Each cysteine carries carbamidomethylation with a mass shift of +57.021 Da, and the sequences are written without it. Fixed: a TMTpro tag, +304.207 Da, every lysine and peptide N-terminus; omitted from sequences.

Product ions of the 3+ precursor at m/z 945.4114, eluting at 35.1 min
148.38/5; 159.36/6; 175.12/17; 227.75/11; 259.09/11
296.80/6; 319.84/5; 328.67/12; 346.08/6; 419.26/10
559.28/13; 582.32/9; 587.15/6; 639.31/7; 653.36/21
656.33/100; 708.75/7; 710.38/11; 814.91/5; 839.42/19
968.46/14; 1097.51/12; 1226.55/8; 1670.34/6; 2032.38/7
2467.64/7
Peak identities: y1 175.12; y5 559.28; y6 656.33; y6²⁺ 328.67; b1 419.26; b2 582.32; b3 653.36; b4 710.38; b5 839.42; b6 968.46; b7 1097.51; b8 1226.55; y6-NH3 639.31; internal-EE 259.09
Candidate sequences:
  NYAGEEEEEGSGSSEGFDPPATDR | fairly high
Calculated monoisotopic mass: 2833.2123 Da; Mass error: +0.0 ppm; Intensity explained: 77%; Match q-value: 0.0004; Source protein: Y-box-binding protein 3 (YBX3, P16989); Protein's organism: Homo sapiens; Measured neutral mass: 2833.212 Da; Residues the ladder does not order: E9-D18, P20-D23

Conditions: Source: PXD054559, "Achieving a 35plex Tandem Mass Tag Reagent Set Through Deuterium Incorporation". The material is from Homo sapiens. Sample conditions: material: cells. Proteolysis was carried out with trypsin. How were the ions fragmented? By HCD.